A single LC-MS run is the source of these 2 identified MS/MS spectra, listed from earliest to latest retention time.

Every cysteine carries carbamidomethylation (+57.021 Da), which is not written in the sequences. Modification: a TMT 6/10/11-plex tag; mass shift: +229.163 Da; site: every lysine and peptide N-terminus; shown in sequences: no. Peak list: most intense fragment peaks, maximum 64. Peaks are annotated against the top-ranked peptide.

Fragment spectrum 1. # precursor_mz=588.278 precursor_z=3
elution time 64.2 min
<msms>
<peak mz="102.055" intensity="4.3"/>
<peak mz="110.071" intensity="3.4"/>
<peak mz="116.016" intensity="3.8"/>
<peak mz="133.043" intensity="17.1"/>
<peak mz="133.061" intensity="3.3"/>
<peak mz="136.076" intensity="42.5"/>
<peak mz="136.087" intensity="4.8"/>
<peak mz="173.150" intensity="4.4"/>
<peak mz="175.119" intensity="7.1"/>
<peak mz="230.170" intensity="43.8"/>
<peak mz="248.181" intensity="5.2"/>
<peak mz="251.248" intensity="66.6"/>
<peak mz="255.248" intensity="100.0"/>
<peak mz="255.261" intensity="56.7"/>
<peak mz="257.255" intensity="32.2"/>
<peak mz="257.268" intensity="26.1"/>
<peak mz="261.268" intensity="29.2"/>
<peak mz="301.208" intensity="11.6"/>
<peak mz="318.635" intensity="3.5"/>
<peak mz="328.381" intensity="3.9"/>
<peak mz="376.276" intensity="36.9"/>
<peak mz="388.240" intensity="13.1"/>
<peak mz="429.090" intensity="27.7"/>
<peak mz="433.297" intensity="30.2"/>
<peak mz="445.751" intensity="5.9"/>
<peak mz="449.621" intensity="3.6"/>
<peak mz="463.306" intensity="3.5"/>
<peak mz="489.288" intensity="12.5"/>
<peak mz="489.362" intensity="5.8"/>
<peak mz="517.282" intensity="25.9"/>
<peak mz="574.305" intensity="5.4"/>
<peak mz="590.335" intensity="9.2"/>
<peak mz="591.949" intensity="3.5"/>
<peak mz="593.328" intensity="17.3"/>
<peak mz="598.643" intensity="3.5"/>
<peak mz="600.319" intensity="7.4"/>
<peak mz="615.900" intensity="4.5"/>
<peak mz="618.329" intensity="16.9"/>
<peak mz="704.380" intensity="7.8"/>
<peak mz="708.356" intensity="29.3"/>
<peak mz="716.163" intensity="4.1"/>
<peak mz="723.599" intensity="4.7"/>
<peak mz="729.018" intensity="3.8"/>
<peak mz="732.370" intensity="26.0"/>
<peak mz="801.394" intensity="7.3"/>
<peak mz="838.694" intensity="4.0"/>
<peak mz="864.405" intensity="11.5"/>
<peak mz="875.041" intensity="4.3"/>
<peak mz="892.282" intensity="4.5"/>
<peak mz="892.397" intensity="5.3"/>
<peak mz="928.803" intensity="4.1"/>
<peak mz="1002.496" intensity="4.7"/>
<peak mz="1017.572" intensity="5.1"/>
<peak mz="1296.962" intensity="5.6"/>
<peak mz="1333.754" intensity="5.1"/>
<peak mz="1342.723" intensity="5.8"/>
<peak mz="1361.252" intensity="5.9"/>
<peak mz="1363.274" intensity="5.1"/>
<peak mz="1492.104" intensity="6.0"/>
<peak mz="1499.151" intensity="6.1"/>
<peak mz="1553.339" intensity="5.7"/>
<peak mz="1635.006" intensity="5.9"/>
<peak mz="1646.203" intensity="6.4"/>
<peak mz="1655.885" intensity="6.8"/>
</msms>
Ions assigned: y1 +K at 376.276; y2 +G at 433.297; y3 +C at 593.328; y4 +N[Deamidated] at 708.356; b1 +A at 301.208; b2 +S at 388.240; b3 +E at 517.282; b4 +T at 618.329; b5 +N at 732.370; b6 +C at 892.397; b4-H2O at 600.319; a3 at 489.288; a4 at 590.335; a5 at 704.380; a6 at 864.405; immonium E at 102.055; immonium C(cam) at 133.043; immonium Y at 136.076; tag ion at 230.170
Possible identities:
1. ASETNCYN[Deamidated]CGK	0.90

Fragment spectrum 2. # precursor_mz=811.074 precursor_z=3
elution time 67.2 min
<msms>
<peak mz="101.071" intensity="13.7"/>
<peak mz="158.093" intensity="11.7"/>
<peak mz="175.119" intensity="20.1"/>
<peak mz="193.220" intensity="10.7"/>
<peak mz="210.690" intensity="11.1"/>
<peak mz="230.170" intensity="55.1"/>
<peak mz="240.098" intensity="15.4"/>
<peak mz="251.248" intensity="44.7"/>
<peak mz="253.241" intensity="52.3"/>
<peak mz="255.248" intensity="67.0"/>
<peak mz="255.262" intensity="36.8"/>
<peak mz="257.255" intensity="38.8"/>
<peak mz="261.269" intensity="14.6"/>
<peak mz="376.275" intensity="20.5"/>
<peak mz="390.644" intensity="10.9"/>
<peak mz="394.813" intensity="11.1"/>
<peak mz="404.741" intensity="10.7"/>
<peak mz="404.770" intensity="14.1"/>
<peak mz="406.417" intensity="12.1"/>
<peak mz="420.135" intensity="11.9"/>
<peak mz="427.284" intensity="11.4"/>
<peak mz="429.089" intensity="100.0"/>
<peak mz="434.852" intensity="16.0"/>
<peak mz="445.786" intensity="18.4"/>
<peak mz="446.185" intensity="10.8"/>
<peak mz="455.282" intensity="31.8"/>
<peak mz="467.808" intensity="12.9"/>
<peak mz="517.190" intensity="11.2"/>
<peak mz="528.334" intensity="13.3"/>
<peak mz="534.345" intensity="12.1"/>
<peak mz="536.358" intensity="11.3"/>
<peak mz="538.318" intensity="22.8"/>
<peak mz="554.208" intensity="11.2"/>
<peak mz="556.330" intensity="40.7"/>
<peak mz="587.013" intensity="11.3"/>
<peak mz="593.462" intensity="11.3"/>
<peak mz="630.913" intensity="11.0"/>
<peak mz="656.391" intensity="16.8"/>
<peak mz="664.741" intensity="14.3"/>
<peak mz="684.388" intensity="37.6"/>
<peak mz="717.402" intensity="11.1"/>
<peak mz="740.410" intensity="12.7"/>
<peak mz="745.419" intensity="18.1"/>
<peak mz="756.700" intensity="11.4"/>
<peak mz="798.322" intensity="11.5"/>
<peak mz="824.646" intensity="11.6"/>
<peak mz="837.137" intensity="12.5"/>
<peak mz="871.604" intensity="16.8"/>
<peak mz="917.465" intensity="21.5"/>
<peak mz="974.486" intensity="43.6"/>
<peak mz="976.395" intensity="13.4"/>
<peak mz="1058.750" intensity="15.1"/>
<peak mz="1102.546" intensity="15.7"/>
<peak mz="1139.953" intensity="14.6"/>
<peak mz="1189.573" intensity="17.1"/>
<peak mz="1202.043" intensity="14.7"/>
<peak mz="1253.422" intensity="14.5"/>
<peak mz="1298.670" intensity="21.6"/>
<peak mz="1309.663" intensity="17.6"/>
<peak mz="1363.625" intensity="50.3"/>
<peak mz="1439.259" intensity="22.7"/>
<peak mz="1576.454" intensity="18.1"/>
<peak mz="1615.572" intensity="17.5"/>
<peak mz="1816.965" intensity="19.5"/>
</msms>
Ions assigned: y1 +R at 175.119; y6 at 745.419; y8 +GD at 917.465; y9 +G at 974.486; y10 +Q at 1102.546; y11 +S at 1189.573; y13 +SS at 1363.625; b3 +GPA at 455.282; b4 +T at 556.330; b5 +Q at 684.388; y1-NH3 at 158.093; b4-H2O at 538.318; a3 at 427.284; a4 at 528.334; a5 at 656.391; immonium Q at 101.071; tag ion at 230.170
Possible identities:
1. GPATQQQQSSSQGGDQELVTR	0.99

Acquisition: The sample was prepared from Cyprinodon variegatus. Proteins were subjected to digestion with trypsin. Spectra from LTQ Orbitrap Elite.